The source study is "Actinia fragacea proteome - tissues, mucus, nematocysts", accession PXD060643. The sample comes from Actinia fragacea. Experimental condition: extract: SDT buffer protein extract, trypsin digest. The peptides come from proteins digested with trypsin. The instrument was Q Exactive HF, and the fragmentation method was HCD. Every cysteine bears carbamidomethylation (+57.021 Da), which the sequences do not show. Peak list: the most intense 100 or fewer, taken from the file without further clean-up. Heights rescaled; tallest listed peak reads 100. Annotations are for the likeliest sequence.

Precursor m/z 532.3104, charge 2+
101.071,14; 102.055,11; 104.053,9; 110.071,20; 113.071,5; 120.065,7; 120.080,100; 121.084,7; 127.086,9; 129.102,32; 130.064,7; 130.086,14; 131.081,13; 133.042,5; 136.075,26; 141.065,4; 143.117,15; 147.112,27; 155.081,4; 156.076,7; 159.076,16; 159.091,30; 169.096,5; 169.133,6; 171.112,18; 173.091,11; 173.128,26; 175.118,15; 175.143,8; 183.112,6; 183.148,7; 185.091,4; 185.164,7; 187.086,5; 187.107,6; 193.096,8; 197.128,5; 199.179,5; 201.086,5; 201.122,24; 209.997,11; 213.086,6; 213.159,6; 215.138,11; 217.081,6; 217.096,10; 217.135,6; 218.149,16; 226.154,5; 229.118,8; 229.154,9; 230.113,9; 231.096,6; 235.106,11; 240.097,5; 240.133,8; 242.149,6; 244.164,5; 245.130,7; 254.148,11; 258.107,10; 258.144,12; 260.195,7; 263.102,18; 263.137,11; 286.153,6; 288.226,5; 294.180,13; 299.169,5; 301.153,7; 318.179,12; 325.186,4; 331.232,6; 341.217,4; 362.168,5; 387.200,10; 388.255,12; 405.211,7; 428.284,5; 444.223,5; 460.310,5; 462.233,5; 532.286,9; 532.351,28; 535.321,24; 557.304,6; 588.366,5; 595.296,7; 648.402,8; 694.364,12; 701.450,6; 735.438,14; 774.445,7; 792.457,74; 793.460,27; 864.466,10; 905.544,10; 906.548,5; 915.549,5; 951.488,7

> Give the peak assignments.
120.080 imm. F; 121.084 imm. F M+1; 129.102 y(1)-H2O; 130.086 y(1)-NH3; 131.081 a(2); 141.065 b(2)-H2O; 147.112 y(1); 159.076 b(2); 201.122 y(2)-NH3; 218.149 y(2); 240.133 int(SIG-H2O); 242.149 int(GIA); 244.164 a(3); 254.148 b(3)-H2O; 258.144 int(SIG); 318.179 int(IFG); 331.232 y(3); 388.255 y(4); 405.211 int(GSIF); 535.321 y(5); 648.402 y(6); 735.438 y(7); 774.445 y(8)-H2O; 792.457 y(8); 793.460 y(8) M+1; 905.544 y(9); 906.548 y(9) M+1

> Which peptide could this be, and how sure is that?
ASIGSIFGIAK
Chance of being right: 0.99
Close rivals: none found

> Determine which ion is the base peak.
m/z: 120.080 | Ion: imm. F | Description: the immonium ion of phenylalanine

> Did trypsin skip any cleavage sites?
Count: 0.